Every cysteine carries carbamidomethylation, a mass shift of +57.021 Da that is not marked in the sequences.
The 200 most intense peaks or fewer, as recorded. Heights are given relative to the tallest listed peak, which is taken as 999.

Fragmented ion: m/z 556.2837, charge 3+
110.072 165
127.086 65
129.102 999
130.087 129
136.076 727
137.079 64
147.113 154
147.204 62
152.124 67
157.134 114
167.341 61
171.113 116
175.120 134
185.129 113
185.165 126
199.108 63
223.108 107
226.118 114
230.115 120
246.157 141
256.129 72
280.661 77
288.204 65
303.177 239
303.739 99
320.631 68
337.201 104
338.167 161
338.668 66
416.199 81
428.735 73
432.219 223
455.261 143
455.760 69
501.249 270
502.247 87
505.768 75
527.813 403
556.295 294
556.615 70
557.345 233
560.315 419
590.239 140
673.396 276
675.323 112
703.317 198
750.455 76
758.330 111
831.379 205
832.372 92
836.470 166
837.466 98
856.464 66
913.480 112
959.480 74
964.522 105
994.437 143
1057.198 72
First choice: TGRDCIQYIKEQR
Reliability: secure
Modifications: only the fixed ones
Formula: C69H115N23O23S
Explained intensity: 39%
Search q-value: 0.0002
Species: Homo sapiens
Observed mass: 1665.829 Da
Residues whose order the peaks leave open: T1-C5
Assignments: 175.120 -> y1 | 303.177 -> y2 | 432.219 -> y3 | 560.315 -> y4 | 280.661 -> y4²⁺ | 673.396 -> y5 | 337.201 -> y5²⁺ | 836.470 -> y6 | 964.522 -> y7 | 590.239 -> b5 | 703.317 -> b6 | 831.379 -> b7 | 416.199 -> b7²⁺ | 994.437 -> b8 | 675.323 -> a6 | 136.076 -> imm(Y) | 137.079 -> imm(Y) isotope | 837.466 -> y6 isotope

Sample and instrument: Source organism: Homo sapiens. Nuclear extracts by sequential fractionation, anti-Flag immunoprecipitation with Protein A/G beads, acid elution, trypsin digestion; label-free DDA LC-MS/MS on Q Exactive HF Orbitrap. Recorded for this sample: material: nuclear extract; genotype: doxycycline-inducible 3xFlag-VCX3A; extract: anti-Flag immunoprecipitate. Digestion enzyme: trypsin. How were the spectra acquired? On Q Exactive HF, using HCD.